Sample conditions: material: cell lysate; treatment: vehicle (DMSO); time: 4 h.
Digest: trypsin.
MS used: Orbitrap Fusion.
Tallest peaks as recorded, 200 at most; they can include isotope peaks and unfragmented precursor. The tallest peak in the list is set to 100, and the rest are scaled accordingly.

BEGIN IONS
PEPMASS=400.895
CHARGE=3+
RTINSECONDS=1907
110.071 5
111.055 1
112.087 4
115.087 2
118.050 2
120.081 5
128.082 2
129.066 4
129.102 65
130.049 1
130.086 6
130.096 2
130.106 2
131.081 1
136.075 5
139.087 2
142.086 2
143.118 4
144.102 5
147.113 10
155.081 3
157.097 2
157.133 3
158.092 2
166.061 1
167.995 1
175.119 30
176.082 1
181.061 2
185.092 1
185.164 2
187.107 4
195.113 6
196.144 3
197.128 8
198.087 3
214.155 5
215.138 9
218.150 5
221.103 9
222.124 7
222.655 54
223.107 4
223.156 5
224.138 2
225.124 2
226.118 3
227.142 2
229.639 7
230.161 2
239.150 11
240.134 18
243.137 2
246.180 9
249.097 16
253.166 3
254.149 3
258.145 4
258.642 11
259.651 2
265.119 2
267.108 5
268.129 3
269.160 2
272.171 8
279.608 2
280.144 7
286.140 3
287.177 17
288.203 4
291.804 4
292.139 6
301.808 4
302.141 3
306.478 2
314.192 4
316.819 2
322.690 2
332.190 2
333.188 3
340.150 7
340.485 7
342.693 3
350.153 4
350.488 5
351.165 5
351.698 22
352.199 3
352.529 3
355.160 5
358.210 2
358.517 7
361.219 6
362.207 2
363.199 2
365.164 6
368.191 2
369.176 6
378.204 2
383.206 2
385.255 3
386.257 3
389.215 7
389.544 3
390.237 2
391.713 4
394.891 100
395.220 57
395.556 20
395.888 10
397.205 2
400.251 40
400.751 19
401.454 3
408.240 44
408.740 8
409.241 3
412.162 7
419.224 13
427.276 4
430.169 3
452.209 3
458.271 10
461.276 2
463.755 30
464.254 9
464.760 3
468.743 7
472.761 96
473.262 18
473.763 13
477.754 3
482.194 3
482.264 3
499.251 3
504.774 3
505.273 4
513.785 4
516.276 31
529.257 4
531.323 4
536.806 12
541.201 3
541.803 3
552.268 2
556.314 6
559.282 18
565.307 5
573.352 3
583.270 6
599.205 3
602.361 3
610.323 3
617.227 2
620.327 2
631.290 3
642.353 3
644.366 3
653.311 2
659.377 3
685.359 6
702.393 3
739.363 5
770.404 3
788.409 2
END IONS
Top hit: QKEIEEIRR (99%)
Mods: none | Chemical formula: C50H89N17O17 | Theoretical neutral mass: 1199.6622 Da | Bond coverage: 7 of 8 | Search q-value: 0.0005 | Precursor neutral mass: 1199.663 Da | Order taken from the database: I7-R8
Labelled peaks: 112.087 [immonium R-NH3] | 120.081 [b2-H2O²⁺] | 158.092 [y1-NH3] | 175.119 [y1] | 185.092 [b3-NH3²⁺] | 222.655 [y3²⁺] | 223.156 [y3²⁺ iso1] | 239.150 [b2-H2O] | 240.134 [b2-NH3] | 258.145 [internal KE] | 287.177 [y4²⁺] | 314.192 [y2-NH3] | 342.693 [y5-H2O²⁺] | 351.698 [y5²⁺] | 352.199 [y5²⁺ iso1] | 358.210 [a3] | 368.191 [b3-H2O] | 369.176 [b3-NH3] | 394.891 [prec-H2O³⁺] | 395.220 [prec-NH3³⁺] | 395.556 [prec-NH3³⁺ iso1] | 395.888 [prec-NH3³⁺ iso2] | 408.240 [y6²⁺] | 408.740 [y6²⁺ iso1] | 409.241 [y6²⁺ iso2] | 427.276 [y3-NH3] | 463.755 [y7-H2O²⁺] | 464.254 [y7-H2O²⁺ iso1] | 464.760 [y7-H2O²⁺ iso2] | 472.761 [y7²⁺] | 473.262 [y7²⁺ iso1] | 473.763 [y7²⁺ iso2] | 482.264 [b4-NH3] | 504.774 [b8-H2O²⁺] | 505.273 [b8-NH3²⁺] | 513.785 [b8²⁺] | 536.806 [y8²⁺] | 556.314 [y4-NH3] | 573.352 [y4] | 610.323 [b5-H2O] | 685.359 [y5-NH3] | 702.393 [y5] | 739.363 [b6-H2O]